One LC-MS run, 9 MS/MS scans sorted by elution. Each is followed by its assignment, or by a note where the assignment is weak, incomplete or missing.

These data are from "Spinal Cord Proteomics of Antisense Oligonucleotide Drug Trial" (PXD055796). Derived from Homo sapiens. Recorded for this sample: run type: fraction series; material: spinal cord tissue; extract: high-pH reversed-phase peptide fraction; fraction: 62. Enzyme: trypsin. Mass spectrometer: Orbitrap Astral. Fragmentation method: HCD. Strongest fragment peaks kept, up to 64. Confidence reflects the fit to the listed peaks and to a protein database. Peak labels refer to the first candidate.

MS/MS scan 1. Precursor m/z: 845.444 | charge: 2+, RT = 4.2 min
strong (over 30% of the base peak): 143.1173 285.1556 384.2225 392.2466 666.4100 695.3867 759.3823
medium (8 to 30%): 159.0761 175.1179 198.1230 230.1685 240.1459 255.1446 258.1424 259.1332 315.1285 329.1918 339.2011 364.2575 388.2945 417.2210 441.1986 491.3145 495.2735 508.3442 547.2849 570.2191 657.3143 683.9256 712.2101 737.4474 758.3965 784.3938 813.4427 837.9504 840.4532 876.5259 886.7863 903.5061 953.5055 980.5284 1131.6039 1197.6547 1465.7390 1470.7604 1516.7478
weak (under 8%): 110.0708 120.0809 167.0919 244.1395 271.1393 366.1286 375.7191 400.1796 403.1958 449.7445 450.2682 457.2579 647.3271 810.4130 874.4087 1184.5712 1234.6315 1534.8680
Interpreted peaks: y1 +R = 175.1179, y7 = 759.3823, y8 +D = 874.4087, b1 +(tmtpro)-S = 392.2466, b2 +V = 491.3145, y2-17 = 255.1446, y7-64 = 695.3867, y8-64 = 810.4130, precursor-64^2 = 813.4427
Peptide: (tmtpro)-SVPEVDPAATM(ox)PR
Certainty: good, 90%
Neutral mass: 1688.873 Da

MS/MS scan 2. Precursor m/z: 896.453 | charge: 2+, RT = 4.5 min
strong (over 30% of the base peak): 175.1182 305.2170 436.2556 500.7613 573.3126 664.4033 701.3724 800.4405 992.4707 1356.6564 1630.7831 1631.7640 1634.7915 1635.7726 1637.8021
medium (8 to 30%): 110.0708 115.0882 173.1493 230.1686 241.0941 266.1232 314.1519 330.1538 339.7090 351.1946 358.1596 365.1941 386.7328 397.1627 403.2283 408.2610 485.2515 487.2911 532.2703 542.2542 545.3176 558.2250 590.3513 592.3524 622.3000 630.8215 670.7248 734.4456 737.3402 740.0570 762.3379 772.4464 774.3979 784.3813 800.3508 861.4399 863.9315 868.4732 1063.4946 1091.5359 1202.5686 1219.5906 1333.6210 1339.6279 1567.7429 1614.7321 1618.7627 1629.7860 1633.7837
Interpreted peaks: y1 +R = 175.1182, y3 +VE = 403.2283, y4 +E = 532.2703, y6 +IE = 774.3979, y7 +S = 861.4399, y8 +M = 992.4707, y9 +V = 1091.5359, y10 +Q = 1219.5906, y11 +H = 1356.6564, b1 +(tmtpro)-M = 436.2556, b2 +H = 573.3126, b3 +Q = 701.3724, b4 +V = 800.4405, b8^2 = 630.8215, y10-17 = 1202.5686, y11-17 = 1339.6279, b6-18^2 = 500.7613, a1 = 408.2610, a2 = 545.3176, a4 = 772.4464, int. EEV = 358.1596, int. HQV = 365.1941, imm H = 110.0708
Peptide: (tmtpro)-MHQVMSIEEVER
Certainty: firm, 99%
Neutral mass: 1790.891 Da

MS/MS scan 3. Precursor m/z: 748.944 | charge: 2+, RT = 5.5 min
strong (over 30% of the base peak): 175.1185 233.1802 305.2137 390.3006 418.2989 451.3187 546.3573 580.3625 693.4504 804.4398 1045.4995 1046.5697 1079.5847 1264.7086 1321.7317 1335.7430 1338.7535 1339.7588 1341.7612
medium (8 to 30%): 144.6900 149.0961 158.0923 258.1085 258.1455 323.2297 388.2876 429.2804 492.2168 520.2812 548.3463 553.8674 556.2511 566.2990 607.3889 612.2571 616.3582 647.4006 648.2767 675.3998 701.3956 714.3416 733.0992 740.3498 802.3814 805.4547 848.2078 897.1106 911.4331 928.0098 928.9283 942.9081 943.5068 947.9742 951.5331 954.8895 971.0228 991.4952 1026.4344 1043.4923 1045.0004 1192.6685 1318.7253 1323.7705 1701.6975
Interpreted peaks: y1 +K(tmtpro) = 451.3187, y2 +E = 580.3625, y3 +L = 693.4504, y5 +EE = 951.5331, y6 +Q = 1079.5847, b1 +(tmtpro)-L = 418.2989, b2 +Q = 546.3573, b3 +E = 675.3998, b4 +E = 804.4398, b6 +LE = 1046.5697, a1 = 390.3006, a3 = 647.4006, intact tag = 305.2137
Peptide: (tmtpro)-LQEELEK(tmtpro)
Certainty: good, 85%
Neutral mass: 1495.873 Da

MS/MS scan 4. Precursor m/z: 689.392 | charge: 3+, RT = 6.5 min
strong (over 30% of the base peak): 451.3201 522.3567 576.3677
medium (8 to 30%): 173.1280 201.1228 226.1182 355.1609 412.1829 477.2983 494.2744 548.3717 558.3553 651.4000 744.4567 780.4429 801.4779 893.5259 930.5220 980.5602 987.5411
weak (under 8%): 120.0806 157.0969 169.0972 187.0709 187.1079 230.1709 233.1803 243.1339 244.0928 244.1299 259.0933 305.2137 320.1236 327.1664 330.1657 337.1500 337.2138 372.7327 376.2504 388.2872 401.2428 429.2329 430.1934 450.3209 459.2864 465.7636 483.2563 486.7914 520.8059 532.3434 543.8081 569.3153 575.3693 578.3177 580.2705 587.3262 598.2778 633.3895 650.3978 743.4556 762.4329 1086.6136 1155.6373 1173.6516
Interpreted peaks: y1 +K(tmtpro) = 451.3201, y2 +A = 522.3567, y3 +E = 651.4000, y4 +E = 780.4429, y5 +L = 893.5259, y6 +S = 980.5602, b1 +(tmtpro)-A = 376.2504, b2 +T = 477.2983, b3 +V = 576.3677, b5 +PA = 744.4567, b6 +G = 801.4779, b7 +E = 930.5220, b8 +G = 987.5411, b9 +V = 1086.6136, b10 +S = 1173.6516, y3-18 = 633.3895, y4-18 = 762.4329, b2-18 = 459.2864, b3-18 = 558.3553, b10-18 = 1155.6373, a3 = 548.3717, int. GV = 157.0969, int. PA = 169.0972, int. TV-28 = 173.1280, int. GE = 187.0709, int. VS = 187.1079, int. TV = 201.1228, int. PAG = 226.1182, int. LE = 243.1339, int. GEG = 244.0928, int. GVS = 244.1299, int. EE = 259.0933, int. SLE = 330.1657, int. PAGE = 355.1609, int. PAGEG = 412.1829, int. VSLE = 429.2329, intact tag = 305.2137
Peptide: (tmtpro)-ATVPAGEGVSLEEAK(tmtpro)
Certainty: firm, 99%
Neutral mass: 2065.154 Da

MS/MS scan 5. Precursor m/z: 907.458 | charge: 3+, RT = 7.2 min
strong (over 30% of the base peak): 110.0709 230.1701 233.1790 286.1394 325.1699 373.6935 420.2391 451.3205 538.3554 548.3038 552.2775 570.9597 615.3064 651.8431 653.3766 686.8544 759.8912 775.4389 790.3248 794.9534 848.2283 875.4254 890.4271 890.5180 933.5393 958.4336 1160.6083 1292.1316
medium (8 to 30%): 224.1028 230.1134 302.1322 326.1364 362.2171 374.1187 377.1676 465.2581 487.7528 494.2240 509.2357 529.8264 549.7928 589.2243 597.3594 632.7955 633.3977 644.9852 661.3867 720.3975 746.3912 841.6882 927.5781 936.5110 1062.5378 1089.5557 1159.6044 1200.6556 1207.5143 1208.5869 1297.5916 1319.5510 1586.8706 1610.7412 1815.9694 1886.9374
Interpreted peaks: y1 +K(tmtpro) = 451.3205, y2 +S = 538.3554, y3 +D = 653.3766, y10^2 = 686.8544, b2 +(tmtpro)-C(cam)S = 552.2775, b4 +PP = 746.3912, b5 +E = 875.4254, b7 +TL = 1089.5557, b8 +A = 1160.6083
Peptide: (tmtpro)-C(cam)SPPETLASTPDSGYSIDSK(tmtpro)
Certainty: good, 90%
Neutral mass: 2719.352 Da

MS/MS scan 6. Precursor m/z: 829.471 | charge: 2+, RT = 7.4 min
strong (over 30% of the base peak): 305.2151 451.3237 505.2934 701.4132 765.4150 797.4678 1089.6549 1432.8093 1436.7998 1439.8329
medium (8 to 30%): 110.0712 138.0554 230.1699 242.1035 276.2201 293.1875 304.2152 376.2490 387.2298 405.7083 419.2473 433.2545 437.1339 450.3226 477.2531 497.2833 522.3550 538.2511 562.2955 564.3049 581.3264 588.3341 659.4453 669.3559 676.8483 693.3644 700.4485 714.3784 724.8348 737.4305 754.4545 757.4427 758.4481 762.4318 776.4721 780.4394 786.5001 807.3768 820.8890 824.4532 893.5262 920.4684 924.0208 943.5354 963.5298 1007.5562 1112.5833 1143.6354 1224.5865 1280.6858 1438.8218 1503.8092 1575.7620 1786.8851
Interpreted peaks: y1 +K(tmtpro) = 451.3237, y2 +A = 522.3550, y4 +EE = 780.4394, y5 +L = 893.5262, b1 +(tmtpro)-A = 376.2490, b2 +E = 505.2934, b4 +M(ox)L = 765.4150, b6 +LE = 1007.5562, y4-18 = 762.4318, b3-64 = 588.3341, b4-64 = 701.4132, b6-64 = 943.5354, precursor-64^2 = 797.4678, intact tag = 305.2151
Peptide: (tmtpro)-AEM(ox)LLEEAK(tmtpro)
Certainty: firm, 99%
Neutral mass: 1656.927 Da

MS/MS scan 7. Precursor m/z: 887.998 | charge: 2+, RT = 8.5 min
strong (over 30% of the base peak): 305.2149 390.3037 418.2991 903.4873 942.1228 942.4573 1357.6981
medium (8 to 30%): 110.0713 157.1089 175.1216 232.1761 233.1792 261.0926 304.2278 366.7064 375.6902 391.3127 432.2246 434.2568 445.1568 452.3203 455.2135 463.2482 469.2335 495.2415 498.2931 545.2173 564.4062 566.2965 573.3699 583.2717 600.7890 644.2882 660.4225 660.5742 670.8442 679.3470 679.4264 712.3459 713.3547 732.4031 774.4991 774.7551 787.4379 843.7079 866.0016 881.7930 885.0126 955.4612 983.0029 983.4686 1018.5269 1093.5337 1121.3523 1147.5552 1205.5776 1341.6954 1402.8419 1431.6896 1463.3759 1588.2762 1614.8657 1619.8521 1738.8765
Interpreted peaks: y1 +R = 175.1216, y5 = 573.3699, y9 = 903.4873, y10 +D = 1018.5269, y11 +E = 1147.5552, y13 +PI = 1357.6981, y13^2 = 679.3470, b1 +(tmtpro)-I = 418.2991, y1-18 = 157.1089, y13-17^2 = 670.8442, a1 = 390.3037, int. PIED = 455.2135, intact tag = 305.2149
Peptide: (tmtpro)-IPIEDGSGEVVLSR
Certainty: good, 90%
Neutral mass: 1773.981 Da

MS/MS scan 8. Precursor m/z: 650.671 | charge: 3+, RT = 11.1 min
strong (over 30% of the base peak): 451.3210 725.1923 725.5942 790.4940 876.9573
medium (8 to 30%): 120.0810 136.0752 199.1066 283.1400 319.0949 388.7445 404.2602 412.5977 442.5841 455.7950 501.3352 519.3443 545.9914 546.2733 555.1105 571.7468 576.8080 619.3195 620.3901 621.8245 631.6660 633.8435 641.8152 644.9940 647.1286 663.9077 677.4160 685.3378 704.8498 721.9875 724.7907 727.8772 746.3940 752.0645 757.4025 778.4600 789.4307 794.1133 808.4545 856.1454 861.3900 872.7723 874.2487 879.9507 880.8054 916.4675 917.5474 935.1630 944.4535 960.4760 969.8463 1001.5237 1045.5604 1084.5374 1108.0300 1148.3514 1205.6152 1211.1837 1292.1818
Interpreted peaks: y1 +K(tmtpro) = 451.3210, y4 +PEL = 790.4940, b2 +(ac)-M(ox)E = 319.0949, precursor-17^3 = 644.9940, imm F = 120.0810
Peptide: (ac)-M(ox)EANGLGPQGFPELK(tmtpro)
Certainty: tentative, 60%
Neutral mass: 1948.991 Da

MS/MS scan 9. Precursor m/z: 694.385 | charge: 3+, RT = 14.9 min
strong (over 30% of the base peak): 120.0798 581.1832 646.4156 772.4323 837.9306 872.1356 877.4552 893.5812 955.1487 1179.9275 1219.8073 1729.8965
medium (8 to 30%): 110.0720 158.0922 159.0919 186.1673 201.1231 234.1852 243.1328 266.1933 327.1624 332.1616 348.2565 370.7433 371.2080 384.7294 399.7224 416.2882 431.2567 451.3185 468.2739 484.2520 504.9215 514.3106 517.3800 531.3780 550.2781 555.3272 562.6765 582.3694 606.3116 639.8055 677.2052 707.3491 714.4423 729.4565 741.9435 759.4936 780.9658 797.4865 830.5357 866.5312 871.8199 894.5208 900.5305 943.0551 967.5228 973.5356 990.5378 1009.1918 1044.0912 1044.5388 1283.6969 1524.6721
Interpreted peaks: y6 = 707.3491, y8 +GL = 877.4552, y9 +L = 990.5378, b2 +(tmtpro)-IL = 531.3780, b4 +DI = 759.4936, b5 +A = 830.5357, y1-17 = 158.0922
Peptide: (tmtpro)-ILDIANM(ox)LGLSNTVMR
Certainty: good, 90%
Neutral mass: 2080.133 Da